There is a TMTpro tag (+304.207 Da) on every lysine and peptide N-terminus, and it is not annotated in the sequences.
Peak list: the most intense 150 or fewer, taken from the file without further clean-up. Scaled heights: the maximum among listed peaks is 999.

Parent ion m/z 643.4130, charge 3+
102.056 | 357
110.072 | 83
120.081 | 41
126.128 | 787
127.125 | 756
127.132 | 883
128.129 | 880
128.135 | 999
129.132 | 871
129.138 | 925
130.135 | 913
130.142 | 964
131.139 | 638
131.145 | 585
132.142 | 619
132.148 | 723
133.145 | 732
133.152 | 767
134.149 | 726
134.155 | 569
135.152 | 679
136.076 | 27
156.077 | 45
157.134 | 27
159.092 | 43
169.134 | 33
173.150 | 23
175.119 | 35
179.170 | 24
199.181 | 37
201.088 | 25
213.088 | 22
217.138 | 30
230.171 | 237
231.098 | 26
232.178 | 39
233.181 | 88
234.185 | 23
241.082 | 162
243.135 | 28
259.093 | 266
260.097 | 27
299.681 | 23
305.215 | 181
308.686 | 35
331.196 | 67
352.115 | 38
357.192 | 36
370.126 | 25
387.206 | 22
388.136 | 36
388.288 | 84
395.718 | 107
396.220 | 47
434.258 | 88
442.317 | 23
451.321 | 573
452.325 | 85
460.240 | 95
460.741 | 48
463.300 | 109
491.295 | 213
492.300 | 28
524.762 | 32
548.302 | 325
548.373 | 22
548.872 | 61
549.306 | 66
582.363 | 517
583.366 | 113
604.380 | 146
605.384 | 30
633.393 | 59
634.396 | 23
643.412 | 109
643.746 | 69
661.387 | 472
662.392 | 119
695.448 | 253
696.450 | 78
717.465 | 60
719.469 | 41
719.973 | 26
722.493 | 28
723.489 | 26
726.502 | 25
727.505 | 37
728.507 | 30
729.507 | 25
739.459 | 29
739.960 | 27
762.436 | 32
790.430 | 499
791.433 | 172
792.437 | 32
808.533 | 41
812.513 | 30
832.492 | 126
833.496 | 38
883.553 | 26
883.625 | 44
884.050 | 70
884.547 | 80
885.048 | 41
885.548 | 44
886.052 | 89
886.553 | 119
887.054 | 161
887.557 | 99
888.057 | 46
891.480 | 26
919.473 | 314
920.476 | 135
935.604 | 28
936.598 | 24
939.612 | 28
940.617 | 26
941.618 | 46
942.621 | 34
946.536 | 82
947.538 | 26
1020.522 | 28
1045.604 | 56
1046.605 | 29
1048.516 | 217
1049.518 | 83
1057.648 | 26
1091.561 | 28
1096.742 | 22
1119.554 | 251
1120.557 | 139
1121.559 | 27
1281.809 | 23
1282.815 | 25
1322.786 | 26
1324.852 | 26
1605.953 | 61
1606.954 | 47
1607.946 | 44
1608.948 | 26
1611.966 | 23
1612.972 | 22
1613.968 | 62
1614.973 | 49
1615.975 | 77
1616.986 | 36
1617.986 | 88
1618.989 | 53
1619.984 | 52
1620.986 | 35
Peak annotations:
126.128	reporter
127.125	reporter
127.132	reporter
128.129	reporter
128.135	reporter
129.132	reporter
129.138	reporter
130.135	reporter
130.142	reporter
131.139	reporter
131.145	reporter
132.142	reporter
132.148	reporter
133.145	reporter
133.152	reporter
134.149	reporter
134.155	reporter
135.152	reporter
159.092	imm W
305.215	cleaved tag
442.317	y2++
451.321	y1
452.325	y1 M+1
463.300	a1
491.295	b1
492.300	b1 M+1
548.872	y4++
604.380	b2
605.384	b2 M+1
643.412	precursor+++
643.746	precursor+++ M+1
717.465	b3
719.469	y7++
719.973	y7++ M+1
739.459	b7++
739.960	b7++ M+1
832.492	b4
833.496	b4 M+1
883.625	y2
946.536	b5
947.538	b5 M+1
1045.604	b6
1046.605	b6 M+1
1096.742	y4
1324.852	y6
Ranking:
1. WLLDNVKK (0.99)
Chemical formula: C72[13C]21H153N15[15N]6O21
Theoretical neutral mass: 1927.2077 Da
Error: +4.9 ppm
Matched intensity: 66%
Source protein: Glycerol kinase (Gk, Q64516)
Location: 156-163
Order not fixed by the main ion series: none

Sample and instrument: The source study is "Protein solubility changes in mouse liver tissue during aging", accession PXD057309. The sample was prepared from Mus musculus. Recorded for this sample: run type: fraction series; material: liver; fraction: 22. The proteins were cleaved with trypsin. Spectra were acquired by HCD fragmentation; the instrument was Orbitrap Exploris 480.